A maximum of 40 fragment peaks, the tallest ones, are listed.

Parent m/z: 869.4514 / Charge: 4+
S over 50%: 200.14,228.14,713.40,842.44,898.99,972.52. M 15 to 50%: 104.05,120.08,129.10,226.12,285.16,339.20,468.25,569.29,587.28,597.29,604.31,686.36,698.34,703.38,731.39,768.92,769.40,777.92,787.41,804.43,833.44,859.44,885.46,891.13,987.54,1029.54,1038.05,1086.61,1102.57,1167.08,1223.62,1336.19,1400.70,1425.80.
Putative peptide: NIGYGVVTPQLEEMFLEEPELVKQGGHYGIK
Confidence in the match: 0.99
Close rivals: none found
Modified residues: none; Explained intensity: 96%; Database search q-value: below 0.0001; Protein match: Stage IV sporulation protein A (DEACI_2607, A0A8S0Y3G1); Protein's organism: Acididesulfobacillus acetoxydans; Observed mass: 3473.776 Da; Residues whose order the peaks leave open: N1-I2, Y4-V6, P9-Q10, P19-L21, G25-K31
Fragment annotation: 200.14 is a2+ | 898.99 is y16++ | 842.44 is y15++ | 972.52 is y17++ | 713.40 is y13++ | 228.14 is b2+ | 1425.80 is y13+ | 1038.05 is y18++ | 891.13 is y23+++ | 1167.08 is y20++ | 1336.19 is y23++ | 1102.57 is y19++ | 226.12 is internal PQ | 987.54 is y9+ | 120.08 is Imm-F | 804.43 is b8+ | 1223.62 is y21++ | 1029.54 is b10+ | 597.29 is internal PQLEE | 703.38 is b7+ | 777.92 is y14++ | 468.25 is internal PQLE | 731.39 is y7+ | 787.41 is b8-NH3+ | 104.05 is Imm-M | 129.10 is y1-H2O+ | 604.31 is b6+ | 769.40 is y14-NH3++ | 587.28 is b6-NH3+ | 768.92 is y14-H2O++ | 285.16 is b3+ | 859.44 is y8+ | 686.36 is b7-NH3+ | 833.44 is y15-H2O++ | 1400.70 is b13+ | 1086.61 is y10+ | 339.20 is internal PQL

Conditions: The analysed material came from Acididesulfobacillus acetoxydans. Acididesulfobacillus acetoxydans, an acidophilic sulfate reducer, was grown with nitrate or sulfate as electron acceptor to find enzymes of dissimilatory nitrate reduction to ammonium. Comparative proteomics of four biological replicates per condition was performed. Protein cleavage by trypsin. Fragmentation by HCD; spectra measured on Orbitrap Exploris 480.